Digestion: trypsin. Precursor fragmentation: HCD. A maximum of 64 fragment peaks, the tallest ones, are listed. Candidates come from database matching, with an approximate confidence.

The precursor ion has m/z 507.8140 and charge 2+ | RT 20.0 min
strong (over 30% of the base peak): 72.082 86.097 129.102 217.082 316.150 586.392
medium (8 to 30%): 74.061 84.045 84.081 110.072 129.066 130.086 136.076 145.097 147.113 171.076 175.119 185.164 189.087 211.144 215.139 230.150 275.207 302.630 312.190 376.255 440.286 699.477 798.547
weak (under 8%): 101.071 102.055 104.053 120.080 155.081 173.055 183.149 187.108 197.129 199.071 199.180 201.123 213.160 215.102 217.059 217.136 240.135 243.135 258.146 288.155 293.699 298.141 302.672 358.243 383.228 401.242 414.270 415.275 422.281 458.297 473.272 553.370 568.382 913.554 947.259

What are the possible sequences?
1. TDVIPLTKK - secure, 99%

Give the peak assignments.
586.392 is y5, 217.082 is b2, 86.097 is L/I immonium, 72.082 is V immonium, 316.150 is b3, 129.102 is y1-H2O, 230.150 is int(TK), 84.081 is K-NH3 immonium, 189.087 is a2, 376.255 is y3, 147.113 is y1, 312.190 is int(PLT), 699.477 is y6, 74.061 is a1, 130.086 is y1-NH3, 440.286 is int(PLTK), 798.547 is y7, 185.164 is int(VI-CO), 275.207 is y2, 211.144 is int(IP), 215.139 is int(LT), 187.108 is int(DV-CO), 288.155 is a3, 568.382 is y5-H2O, 215.102 is int(DV), 213.160 is int(VI), 293.699 is y5++, 183.149 is int(IP-CO), 298.141 is b3-H2O, 197.129 is int(LT-H2O), 199.071 is b2-H2O, 358.243 is y3-H2O

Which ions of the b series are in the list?
b2 and b3.

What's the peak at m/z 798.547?
The peak at m/z 798.547 comes from y7, that is, the last 7 residues (VIPLTKK), charge 1+.

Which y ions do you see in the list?
y1, y2, y3, y5, y6 and y7.

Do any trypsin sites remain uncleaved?
Missed cleavage count: 1; located after K8.